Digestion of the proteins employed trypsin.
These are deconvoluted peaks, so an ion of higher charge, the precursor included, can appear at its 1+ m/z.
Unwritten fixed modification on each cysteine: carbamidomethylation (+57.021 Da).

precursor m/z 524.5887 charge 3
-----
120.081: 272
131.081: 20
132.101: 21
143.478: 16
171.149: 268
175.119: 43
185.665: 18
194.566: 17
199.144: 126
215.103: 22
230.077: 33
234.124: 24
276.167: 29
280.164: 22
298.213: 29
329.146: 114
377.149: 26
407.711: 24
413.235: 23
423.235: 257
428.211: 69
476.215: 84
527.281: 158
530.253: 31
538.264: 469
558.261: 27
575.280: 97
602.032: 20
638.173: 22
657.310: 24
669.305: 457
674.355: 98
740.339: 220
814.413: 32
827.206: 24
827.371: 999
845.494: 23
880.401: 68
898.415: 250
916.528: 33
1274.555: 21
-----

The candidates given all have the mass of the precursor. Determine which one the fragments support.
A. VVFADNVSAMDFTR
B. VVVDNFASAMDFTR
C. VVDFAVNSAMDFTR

Answer: B

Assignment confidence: near certain
Labelled peaks:
120.08	F immonium
171.15	a2
175.12	y1
199.14	b2
215.10	internal-VD
230.08	internal-DN
276.17	y2
298.21	b3
329.15	internal-VDN
413.24	b4
423.24	y3
428.21	internal-VVDN
476.22	internal-VDNF
527.28	b5
538.26	y4
669.31	y5
674.36	b6
740.34	y6
814.41	b8-H2O
827.37	y7
880.40	y8-H2O
898.42	y8
1274.56	y11